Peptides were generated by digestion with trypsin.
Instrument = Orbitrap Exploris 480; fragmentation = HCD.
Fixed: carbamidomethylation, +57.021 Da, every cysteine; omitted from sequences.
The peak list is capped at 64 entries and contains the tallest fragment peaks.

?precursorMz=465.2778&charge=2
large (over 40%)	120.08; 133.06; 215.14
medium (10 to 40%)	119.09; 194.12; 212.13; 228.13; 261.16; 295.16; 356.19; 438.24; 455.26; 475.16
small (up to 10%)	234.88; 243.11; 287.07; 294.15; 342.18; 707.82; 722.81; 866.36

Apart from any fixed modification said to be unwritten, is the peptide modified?
Modifications to report: none.

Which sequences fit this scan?
- LNQVIFPV (confident)

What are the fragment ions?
[(215.14, "y(2)"), (228.13, "b(2)"), (356.19, "b(3)"), (455.26, "b(4)"), (438.24, "b(4)-NH3"), (243.11, "int. NQ"), (261.16, "int. IF"), (342.18, "int. NQV"), (120.08, "Imm-F")]

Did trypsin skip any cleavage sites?
No missed sites.

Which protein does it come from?
N-alpha-acetyltransferase 50 (naa50, Q6DBY2), residues 21 to 28.

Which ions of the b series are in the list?
b2, b3 and b4.